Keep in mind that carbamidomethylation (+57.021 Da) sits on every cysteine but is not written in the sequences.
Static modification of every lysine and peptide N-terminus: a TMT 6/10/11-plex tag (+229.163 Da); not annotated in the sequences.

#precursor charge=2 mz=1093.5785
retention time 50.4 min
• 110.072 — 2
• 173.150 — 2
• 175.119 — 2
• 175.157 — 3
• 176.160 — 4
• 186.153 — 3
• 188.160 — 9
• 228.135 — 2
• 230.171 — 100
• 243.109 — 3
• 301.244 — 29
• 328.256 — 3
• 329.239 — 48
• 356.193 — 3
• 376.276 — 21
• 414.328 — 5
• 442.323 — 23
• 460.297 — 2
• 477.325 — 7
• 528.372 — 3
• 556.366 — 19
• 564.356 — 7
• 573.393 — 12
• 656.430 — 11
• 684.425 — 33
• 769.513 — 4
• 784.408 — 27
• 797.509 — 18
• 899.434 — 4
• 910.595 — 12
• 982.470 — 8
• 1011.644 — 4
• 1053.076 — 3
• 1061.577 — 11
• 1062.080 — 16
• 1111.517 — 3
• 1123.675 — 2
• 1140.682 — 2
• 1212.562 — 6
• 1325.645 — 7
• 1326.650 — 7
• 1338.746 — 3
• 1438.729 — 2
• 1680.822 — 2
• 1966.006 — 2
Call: VINQILTEM[+15.9949]DGM[+31.9898]STK
Conf.: 0.85
Close rivals: -
Modifications: oxidation on M9 and dioxidation on M12 | Molecular formula: C86[13C]8H162N20[15N]2O32S2 | Monoisotopic mass: 2185.1376 Da | Explained intensity: 90% | Cleavages seen: 13 of 14 | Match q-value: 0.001 | Measured neutral mass: 2185.142 Da | Order not shown by the fragments: G11-M12
Annotation:
228.135,IN internal
230.171,whole tag
243.109,NQ internal
301.244,a(1)
329.239,b(1)
356.193,INQ internal
376.276,y(1)
414.328,a(2)
442.323,b(2)
460.297,y(2)-NH3
477.325,y(2)
528.372,a(3)
556.366,b(3)
564.356,y(3)
656.430,a(4)
684.425,b(4)
769.513,a(5)
784.408,y(5)
797.509,b(5)
899.434,y(6)
910.595,b(6)
982.470,y(7)-CH4SO
1011.644,b(7)
1061.577,precursor-CH4SO^2
1062.080,precursor-CH4SO^2+i
1111.517,y(8)-CH4SO
1140.682,b(8)
1212.562,y(9)-CH4SO
1325.645,y(10)-CH4SO
1326.650,y(10)-CH4SO+i
1338.746,b(10)-CH4SO
1438.729,y(11)-CH4SO

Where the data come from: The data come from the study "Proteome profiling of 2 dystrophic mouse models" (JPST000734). Taxon: Mus musculus. Recorded for this sample: strain: C57BL/6 background; material: tibialis anterior muscle; health: mixed: healthy and Duchenne muscular dystrophy models; time: 16 weeks of age; multiplexed genotypes: wild type, mdx, mdx52 (3 mice each); fraction: IEF fraction 43. Cleaved with trypsin. Spectra were acquired by HCD fragmentation; the instrument was Q Exactive.